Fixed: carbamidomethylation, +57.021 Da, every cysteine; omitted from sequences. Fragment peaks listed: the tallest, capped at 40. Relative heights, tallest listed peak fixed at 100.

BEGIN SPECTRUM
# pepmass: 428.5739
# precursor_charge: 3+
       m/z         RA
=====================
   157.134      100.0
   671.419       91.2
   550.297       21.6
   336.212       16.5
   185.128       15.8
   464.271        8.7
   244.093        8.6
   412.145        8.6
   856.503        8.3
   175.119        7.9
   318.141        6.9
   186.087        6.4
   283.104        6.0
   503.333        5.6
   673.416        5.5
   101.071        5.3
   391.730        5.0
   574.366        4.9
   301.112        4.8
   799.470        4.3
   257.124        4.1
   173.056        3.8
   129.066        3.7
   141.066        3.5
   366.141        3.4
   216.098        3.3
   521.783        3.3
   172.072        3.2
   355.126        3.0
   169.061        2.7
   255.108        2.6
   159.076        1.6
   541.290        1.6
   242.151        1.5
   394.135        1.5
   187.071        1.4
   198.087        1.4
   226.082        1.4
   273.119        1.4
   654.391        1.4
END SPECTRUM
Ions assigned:
175.119: y1+
503.333: y4+
574.366: y5+
671.419: y6+
336.212: y6++
799.470: y7+
856.503: y8+
464.271: y9++
521.783: y10++
550.297: y11++
185.128: b2+
242.151: b3+
654.391: y6-NH3+
391.730: y7-NH3++
541.290: y11-H2O++
157.134: a2+
129.066: int. AG
141.066: int. AS-H2O
159.076: int. AS
173.056: int. GN(deam)
186.087: int. GQ
187.071: int. N(deam)A
244.093: int. GN(deam)A
257.124: int. AGQ
301.112: int. GN(deam)AG
101.071: imm. Q
Rank 1: AIGN(deam)AGQPASIKR [0.99]
Mods: deamidation on N4
Monoisotopic mass: 1282.6993 Da
Explained intensity: 87%
Bonds covered: 9 of 12
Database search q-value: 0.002
Precursor neutral mass: 1282.700 Da

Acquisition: Sample species: Xenopus laevis. Protease for the digest: trypsin. Instrument: Q Exactive.